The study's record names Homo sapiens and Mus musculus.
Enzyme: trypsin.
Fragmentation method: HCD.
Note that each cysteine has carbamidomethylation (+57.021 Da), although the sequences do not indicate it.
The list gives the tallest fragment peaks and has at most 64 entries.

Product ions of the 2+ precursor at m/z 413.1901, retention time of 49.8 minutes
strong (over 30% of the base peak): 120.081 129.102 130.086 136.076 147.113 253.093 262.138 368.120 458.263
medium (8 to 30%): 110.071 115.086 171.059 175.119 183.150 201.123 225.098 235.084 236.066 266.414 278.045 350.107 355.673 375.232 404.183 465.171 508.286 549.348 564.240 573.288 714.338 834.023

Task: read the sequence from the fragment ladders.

Neutral precursor mass: 824.366 Da, from m/z 413.1901 at charge 2+.

y ions: C-terminus first, starting mass water plus a proton (19.018):
y1 147.113: +128.095 = K
y2 262.138: +115.025 = D
y4 458.263: +196.125 = tentatively P + V, order unknown
y5 573.288: +115.025 = D
End of the y ladder to MH+: 252.08 = tentatively D + H, order unknown

The b series is read from the N-terminus and starts from a proton (1.007):
b2 253.093: +252.086 = tentatively D + H, order unknown
b3 368.120: +115.027 = D
b4 465.171: +97.051 = P
b5 564.240: +99.069 = V
Remainder from the last b ion to MH+ minus water: 243.12 = tentatively D + K, or R + S, order unknown

Putting the steps together: <252.086>DPVDK. This is not a full sequence.

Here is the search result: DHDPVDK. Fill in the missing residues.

- DH: calculated 252.086, observed 252.086
Total: 824.366 Da calculated, 824.366 Da from the precursor.

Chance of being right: 0.99
Assignments:
253.093  b2
129.102  y1-H2O
368.120  b3
147.113  y1
458.263  y4
130.086  y1-NH3
262.138  y2
110.071  Imm-H
573.288  y5
404.183  p-H2O++
355.673  y6++
350.107  b3-H2O
225.098  a2
564.240  b5
465.171  b4
235.084  b2-H2O